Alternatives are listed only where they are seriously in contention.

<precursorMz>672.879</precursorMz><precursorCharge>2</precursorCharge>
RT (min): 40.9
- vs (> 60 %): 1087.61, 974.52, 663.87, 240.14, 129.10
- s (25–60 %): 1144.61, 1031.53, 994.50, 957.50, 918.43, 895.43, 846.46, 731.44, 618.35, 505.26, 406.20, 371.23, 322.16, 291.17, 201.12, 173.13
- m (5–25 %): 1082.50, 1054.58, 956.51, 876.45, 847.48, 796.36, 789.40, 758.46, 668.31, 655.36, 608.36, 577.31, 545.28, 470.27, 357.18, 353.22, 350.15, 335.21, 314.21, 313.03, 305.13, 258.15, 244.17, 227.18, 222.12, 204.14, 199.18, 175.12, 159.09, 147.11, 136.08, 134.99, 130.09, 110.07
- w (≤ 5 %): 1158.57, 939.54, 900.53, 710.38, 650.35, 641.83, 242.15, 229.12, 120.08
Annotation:
mz,ion
129.10,y1-H2O
130.09,y1-NH3
147.11,y1
199.18,int LL-CO
201.12,int DL-CO
204.14,y2
227.18,int LL
229.12,int DL
240.14,b2-H2O
242.15,int IQ
258.15,b2
291.17,y3
353.22,b3-H2O
357.18,int IQD
371.23,b3
406.20,y4
470.27,int IQDL
505.26,y5
608.36,y11(2+)
618.35,y6
663.87,prec-H2O(2+)
731.44,y7
846.46,y8
956.51,y9-H2O
957.50,y9-NH3
974.52,y9
1054.58,b9
1087.61,y10
Peptide: EKIQDLLVDSGK
Chance of being right: 99%
PTMs: none
Chemical formula: C58H101N15O21
Protein: Tumor necrosis factor receptor superfamily member 10A (TNFRSF10A, O00220)
Location: 442-453
Species: Homo sapiens
Residues whose order the peaks leave open: none

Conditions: The sample was obtained from Homo sapiens. Peptides were generated by digestion with trypsin. Fragmentation type: HCD.